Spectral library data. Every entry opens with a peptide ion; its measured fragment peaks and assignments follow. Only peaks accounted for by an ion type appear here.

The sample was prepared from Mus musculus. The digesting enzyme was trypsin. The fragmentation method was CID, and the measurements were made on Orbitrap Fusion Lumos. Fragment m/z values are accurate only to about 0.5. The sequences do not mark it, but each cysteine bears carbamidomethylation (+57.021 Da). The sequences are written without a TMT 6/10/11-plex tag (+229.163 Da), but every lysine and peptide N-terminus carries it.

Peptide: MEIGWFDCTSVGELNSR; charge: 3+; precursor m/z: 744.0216
376.18|24 [y3]
489.24|25 [y4]
618.20|16 [y5]
635.02|17 [b8++]
675.24|93 [y6]
676.26|51 [y6 iso1]
685.51|18 [b9++]
719.70|28 [b10-H2O++]
728.80|36 [b10++]
769.55|100 [b11-H2O++]
774.31|20 [y7]
775.39|11 [y7 iso1]
778.60|14 [b11++]
807.23|29 [b12++]
846.32|25 [b5]
861.26|13 [y8]
871.68|17 [b13++]
928.11|19 [b14++]
993.39|17 [b6]
Chance of being right: 0.99

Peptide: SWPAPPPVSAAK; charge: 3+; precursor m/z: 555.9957
376.27|15 [y1]
433.20|6 [b6++]
447.40|17 [y2]
449.87|8 [y7++]
498.31|100 [y8++]
518.35|4 [y3]
531.27|15 [b8++]
601.38|17 [b10-H2O++]
605.30|7 [y4]
645.80|13 [b11++]
671.24|52 [b4]
672.22|9 [b4 iso1]
898.43|3 [y7]
Chance of being right: 0.99

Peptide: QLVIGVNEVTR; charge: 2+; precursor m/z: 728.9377
330.27|15 [a1]
358.24|41 [b1]
375.24|15 [y3]
471.30|38 [b2]
570.39|85 [b3]
683.39|47 [b4]
719.96|100 [parent-H2O++]
740.45|18 [b5]
774.47|53 [y7]
839.42|18 [b6]
887.44|69 [y8]
986.57|58 [y9]
1082.41|35 [b8]
1099.66|67 [y10]
1181.56|12 [b9]
1282.66|13 [b10]
Chance of being right: 0.99